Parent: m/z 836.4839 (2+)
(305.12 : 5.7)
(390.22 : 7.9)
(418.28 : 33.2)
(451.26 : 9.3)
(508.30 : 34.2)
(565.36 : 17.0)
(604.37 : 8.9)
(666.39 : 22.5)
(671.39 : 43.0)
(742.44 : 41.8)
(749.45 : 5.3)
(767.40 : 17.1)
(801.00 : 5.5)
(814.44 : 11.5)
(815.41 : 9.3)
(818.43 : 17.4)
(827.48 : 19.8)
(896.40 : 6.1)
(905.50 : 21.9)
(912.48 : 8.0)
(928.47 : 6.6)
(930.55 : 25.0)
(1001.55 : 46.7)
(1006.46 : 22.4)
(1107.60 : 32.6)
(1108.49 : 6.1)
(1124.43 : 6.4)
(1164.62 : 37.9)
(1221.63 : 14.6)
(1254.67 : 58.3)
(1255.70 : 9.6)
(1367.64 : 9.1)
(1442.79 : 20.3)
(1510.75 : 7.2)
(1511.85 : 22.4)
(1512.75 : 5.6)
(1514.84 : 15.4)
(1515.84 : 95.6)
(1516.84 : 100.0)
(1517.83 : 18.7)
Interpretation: [+304.2071]-LFTTYAYGK[+304.2071] [0.99]
Modifications: a TMTpro tag on the N-terminus and a TMTpro tag on K9
Explained intensity: 59%
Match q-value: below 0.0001
Protein: Altered inheritance of mitochondria protein 6 (KY5_0770c, A0A291Q2Q2)
Position in protein: 148-156
Species: Streptomyces formicae
Observed mass: 1670.953 Da
Stretches of unproven order: none
Fragment annotation:
* 451.26 = y1
* 508.30 = y2
* 671.39 = y3
* 742.44 = y4
* 905.50 = y5
* 1006.46 = y6
* 1107.60 = y7
* 1254.67 = y8
* 418.28 = b1
* 565.36 = b2
* 666.39 = b3
* 767.40 = b4
* 930.55 = b5
* 1001.55 = b6
* 1164.62 = b7
* 1221.63 = b8
* 749.45 = b4-H2O
* 912.48 = b5-H2O
* 390.22 = a1
* 827.48 = precursor-H2O²⁺
* 1108.49 = y7+i
* 1255.70 = y8+i

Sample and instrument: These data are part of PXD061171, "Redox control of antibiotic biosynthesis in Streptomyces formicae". Sample origin: Streptomyces formicae. The sample: material: whole-cell biomass; medium: SFM agar; time: 5 days growth. Peptides were generated by digestion with trypsin. MS/MS on Orbitrap Eclipse, fragmentation by CID. Fragment masses are of low resolution, good to about 0.5 m/z.